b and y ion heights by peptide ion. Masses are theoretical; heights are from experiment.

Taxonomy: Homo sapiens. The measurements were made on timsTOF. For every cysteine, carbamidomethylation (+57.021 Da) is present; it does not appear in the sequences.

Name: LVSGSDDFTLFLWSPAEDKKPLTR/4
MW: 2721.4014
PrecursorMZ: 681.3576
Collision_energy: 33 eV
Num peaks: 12
486.30 6 y4
577.83 59 y10++
621.35 69 y11++
714.39 44 y12++
770.93 51 y13++
844.46 100 y14++
857.52 35 y7
922.42 30 b9
951.53 32 y16++
1182.57 67 b11
1241.68 43 y11
1540.85 92 y13

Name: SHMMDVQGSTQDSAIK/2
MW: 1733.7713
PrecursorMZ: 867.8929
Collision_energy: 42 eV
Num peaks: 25
225.10 39 b2
260.20 42 y2
331.23 37 y3
356.14 100 b3
418.27 41 y4
487.18 18 b4
533.29 28 y5
602.21 58 b5
661.35 24 y6
701.27 93 b6
762.40 27 y7
829.33 49 b7
849.43 28 y8
886.35 22 b8
906.45 53 y9
973.39 22 b9
1034.51 35 y10
1074.43 28 b10
1133.58 34 y11
1202.49 28 b11
1248.61 27 y12
1317.52 27 b12
1379.65 22 y13
1475.59 10 b14
1510.69 10 y14

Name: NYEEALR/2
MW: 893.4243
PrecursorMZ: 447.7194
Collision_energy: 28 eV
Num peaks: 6
278.11 75 b2
359.24 84 y3
488.28 90 y4
536.20 82 b4
617.33 100 y5
780.39 63 y6

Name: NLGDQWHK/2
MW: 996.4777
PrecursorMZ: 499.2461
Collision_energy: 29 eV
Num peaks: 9
284.17 47 y2
400.18 36 b4
470.25 20 y3
528.24 57 b5
598.31 32 y4
713.34 23 y5
770.36 100 y6
851.38 11 b7
883.44 43 y7

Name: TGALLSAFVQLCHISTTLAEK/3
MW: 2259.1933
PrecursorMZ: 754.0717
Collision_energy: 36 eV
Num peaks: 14
230.11 98 b3
343.20 61 b4
456.28 53 b5
460.28 86 y4
543.31 100 b6
662.37 63 y6
749.40 44 y7
750.40 40 y13++
823.93 54 y14++
859.45 72 y15++
862.49 53 y8
902.97 54 y16++
959.51 24 y17++
999.55 19 y9

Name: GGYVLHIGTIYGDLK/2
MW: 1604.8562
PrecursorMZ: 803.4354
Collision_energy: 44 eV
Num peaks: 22
260.20 20 y2
278.11 35 b3
375.22 12 y3
377.18 100 b4
432.25 48 y4
490.27 26 b5
595.31 61 y5
627.32 43 b6
708.39 21 y6
740.41 57 b7
797.43 7 b8
809.44 18 y7
866.46 74 y8
898.48 23 b9
979.55 29 y9
1011.56 6 b10
1116.60 13 y10
1174.63 14 b11
1229.69 11 y11
1231.65 15 b12
1346.67 4 b13
1459.76 3 b14

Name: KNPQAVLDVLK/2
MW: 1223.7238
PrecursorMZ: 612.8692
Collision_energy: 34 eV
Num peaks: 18
243.15 14 b2
260.20 28 y2
340.20 14 b3
359.27 39 y3
468.26 24 b4
474.29 10 y4
539.29 22 b5
587.38 100 y5
638.36 23 b6
686.44 53 y6
751.45 24 b7
757.48 50 y7
866.47 15 b8
885.54 49 y8
965.54 10 b9
982.59 88 y9
1078.63 15 b10
1096.64 16 y10

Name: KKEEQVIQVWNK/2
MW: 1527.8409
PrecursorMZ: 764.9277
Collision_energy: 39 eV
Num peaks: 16
257.20 37 b2
386.24 48 b3
447.24 38 y3
515.28 21 b4
546.30 55 y4
643.34 48 b5
674.36 39 y5
742.41 23 b6
787.45 46 y6
855.49 69 b7
886.51 44 y7
983.55 36 b8
1014.57 100 y8
1082.62 26 b9
1143.62 18 y9
1272.66 35 y10

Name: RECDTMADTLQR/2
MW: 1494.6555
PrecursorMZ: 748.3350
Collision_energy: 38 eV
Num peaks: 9
286.15 100 b2
517.31 62 y4
561.21 35 b4
703.37 76 y6
793.30 6 b6
834.41 23 y7
935.46 32 y8
979.36 29 b8
1080.41 32 b9

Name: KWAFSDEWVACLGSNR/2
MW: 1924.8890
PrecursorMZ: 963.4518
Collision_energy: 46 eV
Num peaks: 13
315.18 100 b2
533.29 55 b4
620.32 54 b5
706.33 91 y6
735.35 61 b6
777.37 59 y7
864.39 54 b7
876.44 74 y8
1062.51 43 y9
1149.54 42 b9
1191.56 37 y10
1393.62 34 y12
1540.68 25 y13

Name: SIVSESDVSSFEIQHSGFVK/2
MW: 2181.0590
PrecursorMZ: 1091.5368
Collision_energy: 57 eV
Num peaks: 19
300.19 18 b3
387.22 54 b4
393.25 15 y3
450.27 33 y4
516.27 22 b5
537.30 16 y5
603.30 44 b6
674.36 100 y6
718.33 48 b7
802.42 31 y7
817.39 17 b8
904.43 6 b9
915.50 18 y8
991.46 8 b10
1044.55 15 y9
1191.62 20 y10
1278.65 9 y11
1365.68 16 y12
1464.75 5 y13